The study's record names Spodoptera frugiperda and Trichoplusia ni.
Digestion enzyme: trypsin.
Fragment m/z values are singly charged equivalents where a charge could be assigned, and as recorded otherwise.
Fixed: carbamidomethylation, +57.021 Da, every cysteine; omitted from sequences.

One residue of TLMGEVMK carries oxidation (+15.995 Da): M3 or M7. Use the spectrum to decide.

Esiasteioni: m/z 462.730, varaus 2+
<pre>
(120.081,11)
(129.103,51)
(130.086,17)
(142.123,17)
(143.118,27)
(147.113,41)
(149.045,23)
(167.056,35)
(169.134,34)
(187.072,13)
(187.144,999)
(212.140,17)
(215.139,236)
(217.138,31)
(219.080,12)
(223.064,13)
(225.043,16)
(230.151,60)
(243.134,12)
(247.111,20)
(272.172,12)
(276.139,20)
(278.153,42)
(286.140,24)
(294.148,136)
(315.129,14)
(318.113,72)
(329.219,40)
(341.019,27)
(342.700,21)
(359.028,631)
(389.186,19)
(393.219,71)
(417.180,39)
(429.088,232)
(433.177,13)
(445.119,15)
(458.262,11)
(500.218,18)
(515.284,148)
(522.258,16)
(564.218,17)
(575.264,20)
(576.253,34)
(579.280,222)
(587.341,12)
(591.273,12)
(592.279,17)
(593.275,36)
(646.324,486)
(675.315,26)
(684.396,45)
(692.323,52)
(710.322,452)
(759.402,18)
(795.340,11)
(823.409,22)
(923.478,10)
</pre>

Modification at M7 explains y2 at 294.148, y3 at 393.219 and y5 at 579.280; modification at M3 does not. The site is M7, that is, TLMGEVM(ox)K.

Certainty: 99%
Fragment annotation:
  147.113 y1
  294.148 y2
  393.219 y3
  522.258 y4
  579.280 y5
  710.322 y6
  823.409 y7
  215.139 b2
  129.103 y1-H2O
  130.086 y1-NH3
  230.151 y2-CH4SO
  276.139 y2-H2O
  329.219 y3-CH4SO
  458.262 y4-CH4SO
  515.284 y5-CH4SO
  646.324 y6-CH4SO
  692.323 y6-H2O
  187.144 a2
  187.072 int GE
  247.111 int VM(ox)
  286.140 int GEV
  318.113 int MGE
  417.180 int MGEV
  433.177 int GEVM(ox)